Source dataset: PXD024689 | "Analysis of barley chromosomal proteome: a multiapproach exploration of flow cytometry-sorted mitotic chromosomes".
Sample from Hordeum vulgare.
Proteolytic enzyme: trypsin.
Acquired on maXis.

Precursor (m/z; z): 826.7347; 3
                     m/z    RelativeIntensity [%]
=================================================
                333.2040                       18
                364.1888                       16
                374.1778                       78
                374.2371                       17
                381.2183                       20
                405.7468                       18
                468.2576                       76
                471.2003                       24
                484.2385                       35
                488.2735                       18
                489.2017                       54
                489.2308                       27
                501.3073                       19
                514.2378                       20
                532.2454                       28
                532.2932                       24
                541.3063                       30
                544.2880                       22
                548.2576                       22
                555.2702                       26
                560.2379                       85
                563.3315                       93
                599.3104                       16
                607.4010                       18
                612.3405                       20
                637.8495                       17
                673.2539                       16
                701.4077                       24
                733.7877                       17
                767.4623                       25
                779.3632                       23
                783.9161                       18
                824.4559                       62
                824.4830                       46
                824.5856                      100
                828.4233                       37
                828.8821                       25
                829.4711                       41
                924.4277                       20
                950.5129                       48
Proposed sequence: MLEDAGFHDVIAEDRTDQFLR
How sure: 90%
Calculated mass: 2477.1645 Da
Intensity explained: 31%
Backbone bonds with an ion: 5 of 20
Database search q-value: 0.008
From protein: phosphoethanolamine N-methyltransferase (LOC123447787, A0A8I6WLS8)
Residues: 446-466
Organism: Hordeum vulgare
Measured neutral mass: 2477.182 Da
Peaks accounted for:
b3	374.1778
y7^2+	468.2576
b4	489.2017
a5	532.2454
b5	560.2379
y4	563.3315